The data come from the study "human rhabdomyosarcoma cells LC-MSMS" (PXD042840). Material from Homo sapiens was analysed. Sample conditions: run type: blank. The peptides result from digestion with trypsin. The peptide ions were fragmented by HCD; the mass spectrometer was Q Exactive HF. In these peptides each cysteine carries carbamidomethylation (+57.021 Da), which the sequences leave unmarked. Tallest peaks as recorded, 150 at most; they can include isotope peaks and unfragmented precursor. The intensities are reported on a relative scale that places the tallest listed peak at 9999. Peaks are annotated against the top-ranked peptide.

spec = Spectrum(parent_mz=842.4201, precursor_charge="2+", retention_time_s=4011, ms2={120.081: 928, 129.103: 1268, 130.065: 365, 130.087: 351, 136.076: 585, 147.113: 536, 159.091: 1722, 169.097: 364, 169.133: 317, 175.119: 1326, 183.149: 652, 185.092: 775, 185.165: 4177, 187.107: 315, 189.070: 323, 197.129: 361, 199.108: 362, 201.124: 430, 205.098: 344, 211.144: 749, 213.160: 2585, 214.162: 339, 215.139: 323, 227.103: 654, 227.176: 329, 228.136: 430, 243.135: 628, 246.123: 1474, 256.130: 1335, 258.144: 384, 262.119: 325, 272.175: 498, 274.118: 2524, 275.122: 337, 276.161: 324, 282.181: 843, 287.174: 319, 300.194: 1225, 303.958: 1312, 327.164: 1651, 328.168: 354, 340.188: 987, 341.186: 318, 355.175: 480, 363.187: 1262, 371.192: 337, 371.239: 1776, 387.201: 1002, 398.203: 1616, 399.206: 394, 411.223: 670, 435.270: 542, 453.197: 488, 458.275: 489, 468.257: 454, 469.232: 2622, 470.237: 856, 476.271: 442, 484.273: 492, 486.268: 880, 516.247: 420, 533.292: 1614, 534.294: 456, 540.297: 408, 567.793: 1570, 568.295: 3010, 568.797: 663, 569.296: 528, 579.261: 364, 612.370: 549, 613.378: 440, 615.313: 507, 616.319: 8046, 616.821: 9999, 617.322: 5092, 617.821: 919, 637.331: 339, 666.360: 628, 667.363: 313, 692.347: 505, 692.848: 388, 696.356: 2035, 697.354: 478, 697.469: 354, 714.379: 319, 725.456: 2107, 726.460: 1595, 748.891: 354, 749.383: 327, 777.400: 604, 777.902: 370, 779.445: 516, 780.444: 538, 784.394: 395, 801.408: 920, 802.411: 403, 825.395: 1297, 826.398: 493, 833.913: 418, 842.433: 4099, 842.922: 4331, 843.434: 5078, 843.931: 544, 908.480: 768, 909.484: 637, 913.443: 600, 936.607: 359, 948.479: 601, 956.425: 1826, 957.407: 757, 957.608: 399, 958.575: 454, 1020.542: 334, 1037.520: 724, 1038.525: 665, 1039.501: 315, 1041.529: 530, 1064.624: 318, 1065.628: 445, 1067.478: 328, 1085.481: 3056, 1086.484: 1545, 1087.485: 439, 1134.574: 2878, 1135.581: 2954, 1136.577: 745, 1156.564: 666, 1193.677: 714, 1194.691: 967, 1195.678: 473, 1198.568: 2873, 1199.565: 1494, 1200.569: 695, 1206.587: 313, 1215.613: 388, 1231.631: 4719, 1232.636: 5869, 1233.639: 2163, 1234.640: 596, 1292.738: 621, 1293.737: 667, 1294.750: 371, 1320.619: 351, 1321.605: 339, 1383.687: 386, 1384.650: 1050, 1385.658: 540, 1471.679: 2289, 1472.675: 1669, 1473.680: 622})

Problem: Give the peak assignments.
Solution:
y1	147.113
y3	363.187
y4	476.271
y5	533.292
y6	696.356
y7	825.395
y9	1085.481
y10	1198.568
y11	1384.650
y12	1471.679
b2	213.160
b3	300.194
b4	486.268
y1-H2O	129.103
y1-NH3	130.087
y2-H2O	258.144
y9-H2O	1067.478
b3-H2O	282.181
b4-H2O	468.257
a2	185.165
a4	458.275
prec-NH3++	833.913
SWL internal	387.201
SWLE internal	516.247
Y immonium	136.076
W immonium	159.091
b2 isotope	214.162
y5 isotope	534.294
y6 isotope	697.354
y7 isotope	826.398
y9 isotope	1086.484
y9 2nd isotope	1087.485
y10 isotope	1199.565
y10 2nd isotope	1200.569
y11 isotope	1385.658
y12 isotope	1472.675
y12 2nd isotope	1473.680

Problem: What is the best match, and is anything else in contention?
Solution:
- IVSWLEMEYGLSEK: 0.99

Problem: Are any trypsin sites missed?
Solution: Zero missed sites.

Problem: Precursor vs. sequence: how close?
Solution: By calculation the m/z is 842.4186, which means an error of +1.8 ppm.

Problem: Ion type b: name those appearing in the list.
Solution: b2, b3 and b4.